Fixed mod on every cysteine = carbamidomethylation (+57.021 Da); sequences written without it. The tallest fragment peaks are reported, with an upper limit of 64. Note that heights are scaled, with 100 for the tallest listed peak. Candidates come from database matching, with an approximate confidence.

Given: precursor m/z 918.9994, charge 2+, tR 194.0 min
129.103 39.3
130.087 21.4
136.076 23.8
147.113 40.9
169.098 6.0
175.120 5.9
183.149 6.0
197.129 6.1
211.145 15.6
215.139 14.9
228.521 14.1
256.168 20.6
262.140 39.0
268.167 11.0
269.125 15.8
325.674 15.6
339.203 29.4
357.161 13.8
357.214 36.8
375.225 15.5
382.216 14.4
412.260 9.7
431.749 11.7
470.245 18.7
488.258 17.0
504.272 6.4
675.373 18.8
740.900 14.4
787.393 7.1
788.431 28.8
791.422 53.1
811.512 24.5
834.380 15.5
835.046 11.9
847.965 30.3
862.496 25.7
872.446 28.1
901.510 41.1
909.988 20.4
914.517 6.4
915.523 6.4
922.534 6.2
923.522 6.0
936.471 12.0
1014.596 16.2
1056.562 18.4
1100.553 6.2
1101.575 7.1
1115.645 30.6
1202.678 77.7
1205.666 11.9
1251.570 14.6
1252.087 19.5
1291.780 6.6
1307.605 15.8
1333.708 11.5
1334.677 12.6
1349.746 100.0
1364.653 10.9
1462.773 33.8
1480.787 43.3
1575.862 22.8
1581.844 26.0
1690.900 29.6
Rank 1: AALTMFSTIIRQELDK
How sure: 99%
PTMs: none
Error: +1.5 ppm
Share of listed intensity explained: 67%
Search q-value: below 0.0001
Protein: Estradiol 17-beta-dehydrogenase 2 (Hsd17b2, P51658)
Residues: 238-253
Ions assigned:
y1-H2O 129.103
y1-NH3 130.087
y1 147.113
internal LT-H2O 197.129
internal LT 215.139
b3 256.168
y2 262.140
b4-H2O 339.203
b4 357.214
y3 375.225
b5-H2O 470.245
b5 488.258
y4 504.272
y11++ 675.373
y12++ 740.900
y6 788.431
y13++ 791.422
y14++ 847.965
y7 901.510
p-H2O++ 909.988
y8 1014.596
y9 1115.645
y10 1202.678
b11 1205.666
y11 1349.746
b13 1462.773
y12 1480.787
b14 1575.862
y13 1581.844
b15 1690.900

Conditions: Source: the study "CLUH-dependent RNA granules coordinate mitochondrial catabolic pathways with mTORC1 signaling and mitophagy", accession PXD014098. Sample species: Mus musculus. The digesting enzyme was trypsin. Precursors were fragmented using HCD; instrument: Q Exactive.